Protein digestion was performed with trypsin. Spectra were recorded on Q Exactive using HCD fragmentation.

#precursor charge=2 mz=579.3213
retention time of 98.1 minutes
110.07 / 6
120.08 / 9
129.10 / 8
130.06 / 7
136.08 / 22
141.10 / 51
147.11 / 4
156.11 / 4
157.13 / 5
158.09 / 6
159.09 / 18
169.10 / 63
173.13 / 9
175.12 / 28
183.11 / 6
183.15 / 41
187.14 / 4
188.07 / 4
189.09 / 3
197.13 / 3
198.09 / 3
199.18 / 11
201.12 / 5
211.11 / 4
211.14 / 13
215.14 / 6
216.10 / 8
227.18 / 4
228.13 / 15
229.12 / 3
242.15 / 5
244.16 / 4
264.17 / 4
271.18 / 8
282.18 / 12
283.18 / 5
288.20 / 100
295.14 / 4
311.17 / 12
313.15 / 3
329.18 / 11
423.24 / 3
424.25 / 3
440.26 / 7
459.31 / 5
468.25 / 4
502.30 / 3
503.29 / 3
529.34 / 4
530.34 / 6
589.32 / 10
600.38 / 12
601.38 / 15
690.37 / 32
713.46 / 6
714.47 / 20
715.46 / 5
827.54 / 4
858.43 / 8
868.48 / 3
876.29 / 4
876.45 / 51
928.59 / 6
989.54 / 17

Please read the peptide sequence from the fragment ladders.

In neutral form, the 2+ precursor at m/z 579.3213 has a mass of 1156.628 Da.

y ladder, read from the C-terminal end, beginning with water plus a proton (19.018):
y1 175.12: +156.10 = R
y2 288.20: +113.08 = L/I
y4 502.30: +214.10 = a gap that fits D + V (order open)
y5 589.32: +87.02 = S
y6 690.37: +101.05 = T
y7 876.45: +186.08 = W
y8 989.54: +113.09 = L/I
Between the last y ion and the whole peptide (MH+): 168.10 = a gap that fits A + P (order open)

b ions in order from the N-terminus, measured from a proton (1.007):
b2 169.10: +168.09 = a gap that fits A + P (order open)
b3 282.18: +113.08 = L/I
b4 468.25: +186.07 = W

Sequence with mass gaps: [168.09 Da]LWTS[214.10 Da]LR. Read L as L or I.

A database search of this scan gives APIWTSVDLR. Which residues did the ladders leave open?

Gap 168.09 -> AP (168.090)
Gap 214.10 -> VD (214.095)
The peptide's calculated mass is 1156.624 Da.

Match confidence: confident
What each peak is: 141.10 -> a2, 158.09 -> y1-NH3, 159.09 -> immonium W, 169.10 -> b2, 175.12 -> y1, 183.15 -> internal PI-CO, 189.09 -> internal TS, 201.12 -> internal DL-CO, 211.14 -> internal PI, 229.12 -> internal DL, 264.17 -> b3-H2O, 271.18 -> y2-NH3, 282.18 -> b3, 288.20 -> y2, 440.26 -> a4, 468.25 -> b4, 502.30 -> y4, 589.32 -> y5, 690.37 -> y6, 876.45 -> y7, 989.54 -> y8